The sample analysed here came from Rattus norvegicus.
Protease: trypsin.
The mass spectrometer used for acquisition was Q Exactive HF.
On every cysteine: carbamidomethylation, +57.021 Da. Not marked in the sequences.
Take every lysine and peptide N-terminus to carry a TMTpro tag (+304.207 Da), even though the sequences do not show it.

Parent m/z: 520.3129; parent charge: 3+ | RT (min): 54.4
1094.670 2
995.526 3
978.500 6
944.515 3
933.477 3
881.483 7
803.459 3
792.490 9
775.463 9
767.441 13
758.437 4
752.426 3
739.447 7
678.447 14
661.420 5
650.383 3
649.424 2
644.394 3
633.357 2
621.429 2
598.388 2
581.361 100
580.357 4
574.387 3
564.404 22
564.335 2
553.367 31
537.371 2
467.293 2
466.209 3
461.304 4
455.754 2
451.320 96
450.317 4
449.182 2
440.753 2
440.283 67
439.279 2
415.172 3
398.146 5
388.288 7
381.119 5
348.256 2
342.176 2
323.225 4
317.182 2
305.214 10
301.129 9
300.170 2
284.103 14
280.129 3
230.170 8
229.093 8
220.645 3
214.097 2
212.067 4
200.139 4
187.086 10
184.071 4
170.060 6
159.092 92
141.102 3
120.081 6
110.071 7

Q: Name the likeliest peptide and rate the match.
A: YLWNNIK
ID confidence: 0.99
Competing matches: none close

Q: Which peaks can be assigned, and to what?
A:
y1	451.320
y2	564.404
y3	678.447
y4	792.490
b2	581.361
b3	767.441
b4	881.483
b5	995.526
y3-NH3	661.420
y4-NH3	775.463
b5-NH3	978.500
a1	440.283
a2	553.367
a3	739.447
internal NN	229.093
internal LW	300.170
internal WN	301.129
internal NNI	342.176
internal WNN	415.172
W immonium	159.092
cleaved tag	305.214

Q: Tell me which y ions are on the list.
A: y1, y2, y3 and y4.

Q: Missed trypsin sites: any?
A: Missed cleavages: none.

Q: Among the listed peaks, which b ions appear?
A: b2, b3, b4 and b5.

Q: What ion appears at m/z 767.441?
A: The peak at m/z 767.441 comes from b3, that is, the first 3 residues (YLW), charge 1+.